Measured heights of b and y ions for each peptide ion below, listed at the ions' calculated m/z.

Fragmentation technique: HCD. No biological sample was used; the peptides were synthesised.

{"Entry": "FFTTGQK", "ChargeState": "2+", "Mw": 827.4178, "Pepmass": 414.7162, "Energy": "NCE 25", "ions": [[147.113, 3, "y1"], [267.648, 1, "y5++"], [275.171, 1, "y2"], [295.144, 16, "b2"], [332.193, 8, "y3"], [341.182, 1, "y6++"], [396.192, 2, "b3"], [433.241, 12, "y4"], [534.288, 100, "y5"], [681.357, 33, "y6"]]}

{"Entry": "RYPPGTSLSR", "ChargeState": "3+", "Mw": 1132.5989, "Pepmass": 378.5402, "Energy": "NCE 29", "ions": [[175.119, 20, "y1"], [209.116, 8, "b3++"], [262.151, 21, "y2"], [320.172, 100, "b2"], [359.198, 3, "y7++"], [375.235, 19, "y3"], [417.224, 7, "b3"], [462.267, 25, "y4"], [563.315, 6, "y5"], [571.299, 19, "b5"], [620.336, 11, "y6"], [672.346, 1, "b6"], [717.389, 4, "y7"], [759.378, 1, "b7"]]}

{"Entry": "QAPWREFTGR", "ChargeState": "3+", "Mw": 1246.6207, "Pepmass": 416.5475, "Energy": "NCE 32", "ions": [[175.119, 9, "y1"], [200.103, 4, "b2"], [232.140, 3, "y2"], [297.156, 1, "b3"], [333.188, 8, "y3"], [383.204, 10, "y6++"], [476.243, 50, "y7++"], [480.257, 7, "y4"], [508.751, 1, "b8++"], [524.770, 100, "y8++"], [537.262, 1, "b9++"], [560.288, 9, "y9++"], [609.299, 8, "y5"], [765.400, 1, "y6"]]}

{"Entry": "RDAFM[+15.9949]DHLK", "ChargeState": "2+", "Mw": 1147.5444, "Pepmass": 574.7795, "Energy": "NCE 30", "ions": [[147.113, 25, "y1"], [260.197, 30, "y2"], [272.135, 5, "b2"], [397.256, 30, "y3"], [445.185, 100, "b7++"], [501.727, 30, "b8++"], [637.276, 5, "b5"], [752.303, 34, "b6"], [889.362, 32, "b7"], [1002.446, 5, "b8"]]}

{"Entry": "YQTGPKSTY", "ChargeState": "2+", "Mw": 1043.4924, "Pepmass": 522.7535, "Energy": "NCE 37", "ions": [[182.081, 88, "y1"], [283.129, 22, "y2"], [292.129, 100, "b2"], [298.158, 3, "y5++"], [370.161, 3, "y3"], [393.177, 12, "b3"], [432.217, 21, "b8++"], [450.198, 1, "b4"], [498.256, 15, "y4"], [595.309, 67, "y5"], [652.330, 47, "y6"], [675.346, 2, "b6"], [753.378, 87, "y7"], [762.378, 8, "b7"], [863.426, 12, "b8"], [881.436, 5, "y8"]]}

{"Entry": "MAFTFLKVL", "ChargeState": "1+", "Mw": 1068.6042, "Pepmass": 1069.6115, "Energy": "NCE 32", "ions": [[203.085, 21, "b2"], [231.170, 5, "y2"], [350.153, 38, "b3"], [359.265, 41, "y3"], [451.201, 58, "b4"], [472.349, 11, "y4"], [598.269, 47, "b5"], [711.353, 35, "b6"], [720.465, 5, "y6"], [839.448, 11, "b7"], [938.517, 100, "b8"]]}

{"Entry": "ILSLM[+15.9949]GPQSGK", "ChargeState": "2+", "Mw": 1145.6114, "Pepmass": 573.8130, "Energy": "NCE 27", "ions": [[147.113, 2, "y1"], [204.134, 6, "y2"], [227.175, 53, "b2"], [291.166, 12, "y3"], [314.207, 15, "b3"], [360.671, 7, "y7++"], [417.213, 7, "y8++"], [419.225, 1, "y4"], [427.292, 2, "b4"], [460.729, 23, "y9++"], [516.278, 8, "y5"], [517.271, 22, "y10++"], [573.299, 43, "y6"], [631.348, 1, "b6"], [720.334, 33, "y7"], [833.419, 14, "y8"], [856.460, 16, "b8"], [920.451, 100, "y9"], [943.492, 1, "b9"], [1000.513, 1, "b10"], [1033.535, 9, "y10"]]}